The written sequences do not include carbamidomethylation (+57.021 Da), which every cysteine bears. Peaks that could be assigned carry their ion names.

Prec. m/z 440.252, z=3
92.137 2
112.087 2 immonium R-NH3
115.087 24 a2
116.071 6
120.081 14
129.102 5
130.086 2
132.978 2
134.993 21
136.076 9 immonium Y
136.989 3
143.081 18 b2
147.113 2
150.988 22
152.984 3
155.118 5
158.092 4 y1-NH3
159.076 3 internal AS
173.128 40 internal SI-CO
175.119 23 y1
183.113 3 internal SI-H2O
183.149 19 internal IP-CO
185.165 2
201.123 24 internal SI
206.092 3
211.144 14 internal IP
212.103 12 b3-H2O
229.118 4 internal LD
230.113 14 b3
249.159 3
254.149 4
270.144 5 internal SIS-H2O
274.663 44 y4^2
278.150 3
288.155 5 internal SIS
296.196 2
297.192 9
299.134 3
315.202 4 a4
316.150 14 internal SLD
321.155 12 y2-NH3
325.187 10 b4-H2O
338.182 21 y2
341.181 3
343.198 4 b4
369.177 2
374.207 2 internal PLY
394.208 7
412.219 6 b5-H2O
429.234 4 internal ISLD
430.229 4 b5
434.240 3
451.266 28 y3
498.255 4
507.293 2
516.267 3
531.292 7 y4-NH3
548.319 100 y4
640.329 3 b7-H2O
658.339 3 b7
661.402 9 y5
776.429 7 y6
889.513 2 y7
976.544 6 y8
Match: AASISLDIPLYR
Reliability: 0.99
Modifications: none
Elemental formula: C60H99N15O18
Share of listed intensity explained: 79%
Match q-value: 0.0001
Observed mass: 1317.734 Da
Order not fixed by the main ion series: none

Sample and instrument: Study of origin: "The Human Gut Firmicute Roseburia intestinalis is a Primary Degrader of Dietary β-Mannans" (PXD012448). The sample is from Roseburia intestinalis L1-82. The study asks how the gut Firmicute Roseburia intestinalis degrades dietary β-mannans. Cultures grown on YCFA with glucose or acetylated galactoglucomannan (AcGGM) as sole carbon source were compared by label-free proteomics of gel-fractionated proteins. The sample: strain: L1-82; genome: PRJNA30005; medium: YCFA with 0.5% glucose; time: mid-exponential phase. Digestion of the proteins employed trypsin. Fragmentation by HCD; spectra measured on Q Exactive.